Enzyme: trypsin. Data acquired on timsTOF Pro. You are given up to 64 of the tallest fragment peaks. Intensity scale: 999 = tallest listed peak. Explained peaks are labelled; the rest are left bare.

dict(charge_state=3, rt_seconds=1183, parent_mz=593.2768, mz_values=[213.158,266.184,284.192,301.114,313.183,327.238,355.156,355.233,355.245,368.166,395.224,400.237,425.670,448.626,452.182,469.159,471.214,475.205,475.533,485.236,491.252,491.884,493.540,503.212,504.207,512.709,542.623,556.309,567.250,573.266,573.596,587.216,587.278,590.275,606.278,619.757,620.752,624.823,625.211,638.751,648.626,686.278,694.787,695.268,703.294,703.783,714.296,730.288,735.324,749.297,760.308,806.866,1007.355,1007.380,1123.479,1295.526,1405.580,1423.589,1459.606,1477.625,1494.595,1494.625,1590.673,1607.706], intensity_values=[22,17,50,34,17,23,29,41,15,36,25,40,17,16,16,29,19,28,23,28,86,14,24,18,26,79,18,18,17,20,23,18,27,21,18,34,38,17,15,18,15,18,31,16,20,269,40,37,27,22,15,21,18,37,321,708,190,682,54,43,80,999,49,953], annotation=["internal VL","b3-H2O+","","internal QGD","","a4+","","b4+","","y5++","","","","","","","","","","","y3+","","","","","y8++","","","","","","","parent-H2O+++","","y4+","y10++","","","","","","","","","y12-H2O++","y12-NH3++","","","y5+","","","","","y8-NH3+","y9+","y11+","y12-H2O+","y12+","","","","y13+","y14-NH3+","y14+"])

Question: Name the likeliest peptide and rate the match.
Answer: AVLAQGDVSSDEDC(cam)RR
Confidence in the match: firm

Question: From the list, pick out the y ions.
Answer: y3, y4, y5, y8, y9, y10, y11, y12, y13 and y14.

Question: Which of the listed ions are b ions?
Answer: b4.

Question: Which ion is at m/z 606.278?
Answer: That's y4+ at m/z 606.278, in other words the last 4 residues (DCRR), charge 1+.